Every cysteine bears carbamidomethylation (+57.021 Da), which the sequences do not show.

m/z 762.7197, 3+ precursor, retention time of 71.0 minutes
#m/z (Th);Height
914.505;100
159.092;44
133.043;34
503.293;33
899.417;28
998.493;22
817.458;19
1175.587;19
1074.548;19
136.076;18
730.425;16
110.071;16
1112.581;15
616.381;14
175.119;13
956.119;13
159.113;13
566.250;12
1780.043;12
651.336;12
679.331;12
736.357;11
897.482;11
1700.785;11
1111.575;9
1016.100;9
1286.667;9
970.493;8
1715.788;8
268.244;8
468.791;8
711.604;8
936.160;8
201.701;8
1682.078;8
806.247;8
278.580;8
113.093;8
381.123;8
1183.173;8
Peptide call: WNQHLGYVLTCPSNLGTGLR (very high)
PTMs: only the fixed ones
Formula: C101H156N30O29S
Calculated monoisotopic mass: 2285.1375 Da
Mass error: -0.1 ppm
Matched intensity: 73%
Assigned peaks: immonium H = 110.071 | immonium C(cam) = 133.043 | immonium Y = 136.076 | immonium W = 159.092 | y1 = 175.119 | y5 = 503.293 | b4 = 566.250 | y6 = 616.381 | a5 = 651.336 | b5 = 679.331 | y7 = 730.425 | b6 = 736.357 | y8 = 817.458 | y9-17 = 897.482 | b7 = 899.417 | y9 = 914.505 | a8 = 970.493 | b8 = 998.493 | y10 = 1074.548 | b9 = 1111.575 | y11 = 1175.587

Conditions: The sample was sourced from Homo sapiens. Conditions of this sample: clinical group: histologically normal; time: adult; material: heart; extract: basic reversed-phase peptide fractionation; method: basic reversed-phase fractionation, LTQ Orbitrap Elite; fraction: 05. Acquired with HCD fragmentation.